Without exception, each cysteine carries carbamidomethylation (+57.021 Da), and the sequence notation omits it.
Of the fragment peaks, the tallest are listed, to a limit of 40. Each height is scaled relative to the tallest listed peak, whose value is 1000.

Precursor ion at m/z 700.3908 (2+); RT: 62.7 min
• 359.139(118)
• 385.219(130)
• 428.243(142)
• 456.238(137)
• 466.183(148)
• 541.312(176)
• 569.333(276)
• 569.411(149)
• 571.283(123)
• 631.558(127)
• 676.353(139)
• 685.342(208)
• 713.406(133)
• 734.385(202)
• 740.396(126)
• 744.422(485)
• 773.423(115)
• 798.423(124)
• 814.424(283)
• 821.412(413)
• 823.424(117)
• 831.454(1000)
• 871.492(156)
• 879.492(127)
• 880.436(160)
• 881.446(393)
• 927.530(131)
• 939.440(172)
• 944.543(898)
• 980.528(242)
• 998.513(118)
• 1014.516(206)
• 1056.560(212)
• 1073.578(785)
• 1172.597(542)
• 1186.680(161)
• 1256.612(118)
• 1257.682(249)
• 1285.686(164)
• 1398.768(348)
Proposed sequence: AAALELSGDLQLAK 90%
Modified residues: none; Formula: C61H106N16O21; Monoisotopic mass: 1398.7718 Da; Error: -3.4 ppm; Intensity explained: 46%; Bond coverage: 6 of 13; Order not fixed by the main ion series: G8-K14
Identified fragments: 831.45 (y8), 944.54 (y9), 1073.58 (y10), 744.42 (y7), 814.42 (y8-NH3), 569.33 (b6), 1257.68 (y12), 1056.56 (y10-NH3), 1186.68 (y11), 456.24 (b5), 927.53 (y9-NH3)

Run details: Digestion protease: trypsin. Instrument = timsTOF Pro.